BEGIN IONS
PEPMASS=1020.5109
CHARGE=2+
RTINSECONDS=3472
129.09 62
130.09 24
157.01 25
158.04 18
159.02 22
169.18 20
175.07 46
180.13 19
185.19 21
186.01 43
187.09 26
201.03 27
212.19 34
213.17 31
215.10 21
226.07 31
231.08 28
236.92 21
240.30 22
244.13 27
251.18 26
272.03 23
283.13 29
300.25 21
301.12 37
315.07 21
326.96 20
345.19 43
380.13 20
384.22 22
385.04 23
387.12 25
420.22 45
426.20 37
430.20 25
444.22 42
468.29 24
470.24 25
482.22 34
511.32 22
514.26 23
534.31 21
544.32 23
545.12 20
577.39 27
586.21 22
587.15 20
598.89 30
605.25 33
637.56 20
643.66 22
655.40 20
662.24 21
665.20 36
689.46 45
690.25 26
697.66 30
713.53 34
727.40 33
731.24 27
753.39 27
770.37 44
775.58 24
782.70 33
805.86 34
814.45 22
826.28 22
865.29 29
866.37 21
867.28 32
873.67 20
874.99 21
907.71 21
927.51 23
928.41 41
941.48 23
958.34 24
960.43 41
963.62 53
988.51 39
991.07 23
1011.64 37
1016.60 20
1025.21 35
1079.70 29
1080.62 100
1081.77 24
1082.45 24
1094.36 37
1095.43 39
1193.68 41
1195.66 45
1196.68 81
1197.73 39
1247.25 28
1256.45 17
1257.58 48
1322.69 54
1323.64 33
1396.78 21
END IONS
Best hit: ANPNAHIEIGTEAYDVVAR
How sure: 0.99
PTMs: none
Chemical formula: C88H138N26O30
Error: +0.0 ppm
Backbone bonds with an ion: 10 of 18
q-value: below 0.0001
From protein: Hemerythrin HHE cation binding domain protein (MSMEI_2929, I7FKZ9)
Observed mass: 2039.007 Da
Order not shown by the fragments: A1-N2, N4-A5, G10-D15, V17-A18
Assignments: 1080.62 = y10+ | 1322.69 = y12+ | 175.07 = y1+ | 186.01 = b2+ | 345.19 = y3+ | 444.22 = y4+ | 1193.68 = y11+ | 928.41 = y17++ | 960.43 = b9+ | 426.20 = y4-H2O+ | 1011.64 = parent-H2O++ | 605.25 = b6+ | 1323.64 = y12+ M+1 | 283.13 = b3+ | 157.01 = y1-H2O+ | 1081.77 = y10+ M+1 | 468.29 = b5+ | 380.13 = b4-NH3+

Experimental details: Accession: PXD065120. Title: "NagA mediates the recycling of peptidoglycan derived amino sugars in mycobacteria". Species of origin: Mycolicibacterium smegmatis. Digest: trypsin. The instrument was Orbitrap Fusion. Fragment masses are of low resolution, good to about 0.5 m/z.